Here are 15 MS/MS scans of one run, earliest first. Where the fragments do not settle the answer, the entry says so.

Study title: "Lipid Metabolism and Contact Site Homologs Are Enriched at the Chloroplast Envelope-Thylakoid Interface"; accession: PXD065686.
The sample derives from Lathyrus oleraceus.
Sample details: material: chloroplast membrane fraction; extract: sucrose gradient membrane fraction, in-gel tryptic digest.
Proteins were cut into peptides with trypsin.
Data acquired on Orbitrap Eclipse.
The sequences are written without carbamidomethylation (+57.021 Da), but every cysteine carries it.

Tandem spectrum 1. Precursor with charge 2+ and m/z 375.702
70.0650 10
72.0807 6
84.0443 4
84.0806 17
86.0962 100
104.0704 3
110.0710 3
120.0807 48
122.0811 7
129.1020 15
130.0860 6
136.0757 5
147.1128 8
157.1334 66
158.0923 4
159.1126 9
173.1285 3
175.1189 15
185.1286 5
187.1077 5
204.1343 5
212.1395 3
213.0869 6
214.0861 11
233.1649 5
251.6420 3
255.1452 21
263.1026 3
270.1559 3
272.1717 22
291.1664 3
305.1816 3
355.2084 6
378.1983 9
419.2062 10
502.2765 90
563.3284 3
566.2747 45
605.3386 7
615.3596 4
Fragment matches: no ion series assigned
Matches: unassigned

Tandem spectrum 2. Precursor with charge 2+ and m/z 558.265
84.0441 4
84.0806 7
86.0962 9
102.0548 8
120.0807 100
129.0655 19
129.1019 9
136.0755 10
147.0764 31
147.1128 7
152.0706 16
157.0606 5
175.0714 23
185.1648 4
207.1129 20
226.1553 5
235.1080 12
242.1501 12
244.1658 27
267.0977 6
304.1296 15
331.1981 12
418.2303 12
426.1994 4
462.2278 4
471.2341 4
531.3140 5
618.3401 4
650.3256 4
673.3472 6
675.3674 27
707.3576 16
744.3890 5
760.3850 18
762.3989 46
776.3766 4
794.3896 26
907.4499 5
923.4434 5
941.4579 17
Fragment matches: no ion series assigned
Matches: not identified

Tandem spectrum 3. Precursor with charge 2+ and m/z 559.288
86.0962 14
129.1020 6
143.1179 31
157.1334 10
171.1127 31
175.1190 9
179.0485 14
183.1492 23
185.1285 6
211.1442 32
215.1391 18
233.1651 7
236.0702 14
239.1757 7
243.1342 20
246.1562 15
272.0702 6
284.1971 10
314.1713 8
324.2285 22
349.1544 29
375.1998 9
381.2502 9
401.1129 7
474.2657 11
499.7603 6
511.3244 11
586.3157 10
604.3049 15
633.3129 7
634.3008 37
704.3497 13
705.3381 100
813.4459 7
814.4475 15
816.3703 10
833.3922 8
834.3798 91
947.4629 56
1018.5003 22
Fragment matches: no ion series assigned
Matches: unknown

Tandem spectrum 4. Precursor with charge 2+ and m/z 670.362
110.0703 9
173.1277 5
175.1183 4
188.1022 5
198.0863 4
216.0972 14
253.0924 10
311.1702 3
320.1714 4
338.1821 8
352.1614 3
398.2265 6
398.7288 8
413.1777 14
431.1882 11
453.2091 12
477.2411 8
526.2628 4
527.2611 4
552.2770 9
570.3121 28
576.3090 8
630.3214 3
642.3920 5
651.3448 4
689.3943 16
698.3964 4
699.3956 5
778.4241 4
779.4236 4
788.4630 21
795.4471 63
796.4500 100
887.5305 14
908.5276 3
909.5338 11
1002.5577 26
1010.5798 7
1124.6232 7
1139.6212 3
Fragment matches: no ion series assigned
Matches: unknown

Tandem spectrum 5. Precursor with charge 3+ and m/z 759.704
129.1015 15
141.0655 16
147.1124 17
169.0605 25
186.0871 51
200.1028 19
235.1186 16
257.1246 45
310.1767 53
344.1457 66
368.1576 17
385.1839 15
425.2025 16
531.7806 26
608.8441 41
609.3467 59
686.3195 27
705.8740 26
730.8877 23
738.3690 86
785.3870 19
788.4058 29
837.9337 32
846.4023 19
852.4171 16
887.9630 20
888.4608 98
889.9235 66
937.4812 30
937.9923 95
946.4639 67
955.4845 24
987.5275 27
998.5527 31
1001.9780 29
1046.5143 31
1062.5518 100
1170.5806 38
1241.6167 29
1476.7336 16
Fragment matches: no ion series assigned
Matches: none found

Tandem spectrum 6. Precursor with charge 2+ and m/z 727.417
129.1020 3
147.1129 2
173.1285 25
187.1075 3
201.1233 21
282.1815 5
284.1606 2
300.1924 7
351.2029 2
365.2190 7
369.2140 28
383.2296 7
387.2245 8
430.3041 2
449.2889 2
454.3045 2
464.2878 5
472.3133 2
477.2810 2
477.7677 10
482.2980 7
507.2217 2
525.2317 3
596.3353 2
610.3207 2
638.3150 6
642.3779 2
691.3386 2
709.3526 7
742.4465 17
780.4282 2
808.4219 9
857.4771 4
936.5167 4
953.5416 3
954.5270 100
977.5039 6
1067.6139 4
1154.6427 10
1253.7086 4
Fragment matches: no ion series assigned
Matches: unassigned

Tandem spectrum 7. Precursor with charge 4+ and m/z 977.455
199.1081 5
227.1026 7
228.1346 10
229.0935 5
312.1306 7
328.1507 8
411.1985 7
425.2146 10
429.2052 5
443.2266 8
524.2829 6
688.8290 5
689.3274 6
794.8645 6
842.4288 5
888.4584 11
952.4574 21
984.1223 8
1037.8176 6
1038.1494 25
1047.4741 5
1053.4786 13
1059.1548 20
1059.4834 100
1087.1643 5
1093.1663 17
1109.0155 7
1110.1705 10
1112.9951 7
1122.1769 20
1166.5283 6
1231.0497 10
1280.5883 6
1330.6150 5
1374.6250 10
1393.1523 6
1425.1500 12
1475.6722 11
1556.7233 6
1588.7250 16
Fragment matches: no ion series assigned
Matches: unknown

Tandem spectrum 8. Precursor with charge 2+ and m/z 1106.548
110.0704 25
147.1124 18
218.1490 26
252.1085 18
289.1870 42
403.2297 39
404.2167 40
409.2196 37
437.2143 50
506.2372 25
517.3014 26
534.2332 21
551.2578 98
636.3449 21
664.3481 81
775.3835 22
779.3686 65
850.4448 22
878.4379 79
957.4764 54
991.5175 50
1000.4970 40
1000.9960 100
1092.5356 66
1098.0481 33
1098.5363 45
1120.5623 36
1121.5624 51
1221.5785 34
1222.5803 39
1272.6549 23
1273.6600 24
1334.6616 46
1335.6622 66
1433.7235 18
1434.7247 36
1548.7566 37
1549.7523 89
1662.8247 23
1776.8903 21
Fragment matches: no ion series assigned
Matches: no peptide assigned

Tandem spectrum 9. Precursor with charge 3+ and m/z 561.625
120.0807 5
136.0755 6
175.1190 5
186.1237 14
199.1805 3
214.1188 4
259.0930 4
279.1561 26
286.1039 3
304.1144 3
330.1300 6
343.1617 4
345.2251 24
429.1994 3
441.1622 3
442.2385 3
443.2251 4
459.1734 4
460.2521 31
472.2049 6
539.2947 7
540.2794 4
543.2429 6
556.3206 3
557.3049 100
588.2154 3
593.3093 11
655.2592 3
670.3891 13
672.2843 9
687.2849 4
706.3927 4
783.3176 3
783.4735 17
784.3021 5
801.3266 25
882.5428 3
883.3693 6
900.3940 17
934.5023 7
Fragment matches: no ion series assigned
Matches: unknown
Several fragments fit a peptide of similar m/z: NVEEAEEVILPNGIR, charge 3, m/z 561.30; its peaks: y1 175.1190, b2 214.1188, b3 343.1617, y3 345.2251, b4 472.2049, b5 543.2429, y5 556.3206, b6 672.2843, b7 801.3266, b8 900.3940

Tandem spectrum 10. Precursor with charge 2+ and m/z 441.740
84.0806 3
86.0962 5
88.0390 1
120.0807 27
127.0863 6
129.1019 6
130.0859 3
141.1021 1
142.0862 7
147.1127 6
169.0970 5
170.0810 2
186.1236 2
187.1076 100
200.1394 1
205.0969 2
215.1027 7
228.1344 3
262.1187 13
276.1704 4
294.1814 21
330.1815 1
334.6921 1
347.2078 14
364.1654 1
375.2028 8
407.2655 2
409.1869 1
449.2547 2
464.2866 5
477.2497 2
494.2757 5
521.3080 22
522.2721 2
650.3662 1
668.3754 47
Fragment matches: no ion series assigned
Matches: no peptide assigned

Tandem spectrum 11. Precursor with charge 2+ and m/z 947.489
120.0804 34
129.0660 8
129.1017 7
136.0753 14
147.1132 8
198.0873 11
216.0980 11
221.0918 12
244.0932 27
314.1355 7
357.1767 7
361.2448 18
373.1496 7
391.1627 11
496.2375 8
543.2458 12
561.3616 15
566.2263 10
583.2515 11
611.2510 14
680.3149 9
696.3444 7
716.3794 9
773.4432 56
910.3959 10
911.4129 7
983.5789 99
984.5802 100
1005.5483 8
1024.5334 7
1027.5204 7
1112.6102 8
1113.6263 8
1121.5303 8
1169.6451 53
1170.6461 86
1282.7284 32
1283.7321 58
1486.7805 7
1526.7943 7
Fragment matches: no ion series assigned
Matches: none found

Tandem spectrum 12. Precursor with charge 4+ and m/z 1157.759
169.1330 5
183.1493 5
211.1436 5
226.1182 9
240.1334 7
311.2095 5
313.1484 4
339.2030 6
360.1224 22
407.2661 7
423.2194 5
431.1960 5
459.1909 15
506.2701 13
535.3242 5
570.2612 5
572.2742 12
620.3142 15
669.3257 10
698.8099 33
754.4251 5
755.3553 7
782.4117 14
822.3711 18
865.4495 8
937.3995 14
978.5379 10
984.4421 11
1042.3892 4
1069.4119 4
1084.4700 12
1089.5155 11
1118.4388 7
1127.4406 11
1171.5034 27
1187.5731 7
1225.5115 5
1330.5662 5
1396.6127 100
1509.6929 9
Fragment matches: no ion series assigned
Matches: not identified

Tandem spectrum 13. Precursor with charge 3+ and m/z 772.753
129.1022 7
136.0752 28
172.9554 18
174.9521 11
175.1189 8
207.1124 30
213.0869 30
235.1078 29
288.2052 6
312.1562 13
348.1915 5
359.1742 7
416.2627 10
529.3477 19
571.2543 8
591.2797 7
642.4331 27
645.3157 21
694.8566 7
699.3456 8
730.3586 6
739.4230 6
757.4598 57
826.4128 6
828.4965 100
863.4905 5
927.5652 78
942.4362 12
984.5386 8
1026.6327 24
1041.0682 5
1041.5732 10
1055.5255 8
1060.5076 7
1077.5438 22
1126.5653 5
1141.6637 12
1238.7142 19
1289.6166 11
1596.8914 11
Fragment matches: no ion series assigned
Matches: none found
Several fragments fit a peptide of similar m/z: YALNEKPFNPDVVADLIQLR, charge 3, m/z 772.42; its peaks: y1 175.1189, b2 235.1078, y2 288.2052, b3 348.1915, y3 416.2627, y4 529.3477, b5 591.2797, y5 642.4331, y6 757.4598, y7 828.4965, y8 927.5652, y9 1026.6327, b9 1077.5438, y10 1141.6637, y11 1238.7142, b11 1289.6166

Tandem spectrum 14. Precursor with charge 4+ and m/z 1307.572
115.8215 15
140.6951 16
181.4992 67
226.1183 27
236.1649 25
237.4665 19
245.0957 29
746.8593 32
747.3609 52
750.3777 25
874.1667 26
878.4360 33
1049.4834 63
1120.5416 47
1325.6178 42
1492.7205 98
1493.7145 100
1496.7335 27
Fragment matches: no ion series assigned
Matches: no confident match

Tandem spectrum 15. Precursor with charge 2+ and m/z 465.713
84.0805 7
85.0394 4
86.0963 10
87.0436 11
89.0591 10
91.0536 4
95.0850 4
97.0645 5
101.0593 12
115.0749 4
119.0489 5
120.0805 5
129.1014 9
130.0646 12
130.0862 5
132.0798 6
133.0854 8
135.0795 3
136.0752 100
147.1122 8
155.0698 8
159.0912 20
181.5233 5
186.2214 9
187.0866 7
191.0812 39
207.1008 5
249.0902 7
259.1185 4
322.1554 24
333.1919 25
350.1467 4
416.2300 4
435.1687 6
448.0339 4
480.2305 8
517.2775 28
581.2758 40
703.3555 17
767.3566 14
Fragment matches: no ion series assigned
Matches: unidentified